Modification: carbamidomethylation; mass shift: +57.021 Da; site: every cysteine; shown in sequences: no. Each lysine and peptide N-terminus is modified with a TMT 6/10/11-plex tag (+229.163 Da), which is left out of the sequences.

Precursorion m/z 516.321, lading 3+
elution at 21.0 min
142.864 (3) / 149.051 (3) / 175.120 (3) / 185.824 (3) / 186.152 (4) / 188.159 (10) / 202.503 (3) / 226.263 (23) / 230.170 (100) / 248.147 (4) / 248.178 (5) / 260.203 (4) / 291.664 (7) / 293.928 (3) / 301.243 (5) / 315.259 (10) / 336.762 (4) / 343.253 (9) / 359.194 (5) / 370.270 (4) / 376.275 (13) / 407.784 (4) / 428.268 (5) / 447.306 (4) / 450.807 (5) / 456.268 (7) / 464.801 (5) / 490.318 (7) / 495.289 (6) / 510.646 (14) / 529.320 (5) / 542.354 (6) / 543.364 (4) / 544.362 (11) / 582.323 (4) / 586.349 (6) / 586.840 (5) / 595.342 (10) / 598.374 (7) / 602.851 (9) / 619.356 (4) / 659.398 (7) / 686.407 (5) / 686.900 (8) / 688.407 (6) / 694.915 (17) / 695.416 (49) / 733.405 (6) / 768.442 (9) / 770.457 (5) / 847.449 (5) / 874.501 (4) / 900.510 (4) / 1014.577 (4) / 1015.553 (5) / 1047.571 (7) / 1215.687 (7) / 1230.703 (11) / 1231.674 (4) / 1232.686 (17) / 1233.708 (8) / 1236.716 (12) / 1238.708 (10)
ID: IKNNENK
Confidence: very high, 99%
Formula: C59[13C]12H122N15[15N]3O19; Calculated mass: 1545.9447 Da; Bond coverage: 6 of 6; From protein: mRNA cap guanine-N(7) methyltransferase (RNMT, O43148); Residues: 403-409; Organism: Homo sapiens; Neutral mass: 1545.941 Da; Order taken from the database: none
Peak identities:
- 376.275: y1
- 490.318: y2
- 619.356: y3
- 733.405: y4
- 847.449: y5
- 602.851: y6^2
- 343.253: b1
- 407.784: b3^2
- 464.801: b4^2
- 529.320: b5^2
- 586.349: b6^2
- 315.259: a1
- 510.646: p-NH3^3
- 230.170: whole tag

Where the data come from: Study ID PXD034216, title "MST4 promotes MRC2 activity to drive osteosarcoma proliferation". Derived from Homo sapiens. Experimental condition: strain: SaOS-2; material: osteosarcoma cells; tmt mix: MST4 overexpression and empty vector control, three replicates each. The protein sample was treated with trypsin for digestion. Fragmentation was carried out by HCD, with Orbitrap Fusion as the instrument.